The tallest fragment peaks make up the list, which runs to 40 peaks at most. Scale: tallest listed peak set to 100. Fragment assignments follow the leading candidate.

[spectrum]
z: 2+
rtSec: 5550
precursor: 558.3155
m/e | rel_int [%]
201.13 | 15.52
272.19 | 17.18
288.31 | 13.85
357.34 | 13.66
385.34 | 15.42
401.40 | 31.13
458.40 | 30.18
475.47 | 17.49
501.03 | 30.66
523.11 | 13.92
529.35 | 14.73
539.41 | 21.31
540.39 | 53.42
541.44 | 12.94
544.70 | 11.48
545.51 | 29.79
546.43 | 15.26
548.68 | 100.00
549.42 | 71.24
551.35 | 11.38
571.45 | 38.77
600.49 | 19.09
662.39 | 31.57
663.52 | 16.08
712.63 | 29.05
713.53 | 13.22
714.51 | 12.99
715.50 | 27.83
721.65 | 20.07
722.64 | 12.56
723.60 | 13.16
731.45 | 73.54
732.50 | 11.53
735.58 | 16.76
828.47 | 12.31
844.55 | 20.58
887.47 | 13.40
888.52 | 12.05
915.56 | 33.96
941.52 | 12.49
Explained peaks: 731.45 [y6], 549.42 [p-H2O²⁺], 571.45 [y5], 915.56 [y8], 401.40 [y3], 458.40 [y8²⁺], 715.50 [b7], 844.55 [y7], 272.19 [b3], 201.13 [b2], 385.34 [b4], 523.11 [y9²⁺], 288.31 [y2], 357.34 [a4], 941.52 [b9], 828.47 [b8], 732.50 [y6 13C]
First choice: AEALC[Carbamidomethyl]GILLR, probability 0.99
Mods: carbamidomethylation on C5; Mass error: -0.4 ppm; Backbone bonds with an ion: 8 of 9; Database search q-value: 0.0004; Observed mass: 1114.616 Da; Residues the ladder does not order: G6-I7

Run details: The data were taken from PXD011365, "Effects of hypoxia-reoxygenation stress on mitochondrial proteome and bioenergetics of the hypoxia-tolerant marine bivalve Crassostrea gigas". The sample was sourced from Magallana gigas. Conditions of this sample: material: gill mitochondria; extract: phosphoprotein-enriched mitochondrial proteins. Proteolysis: trypsin. Fragmentation mode: CID. Fragment masses are of low resolution, good to about 0.5 m/z.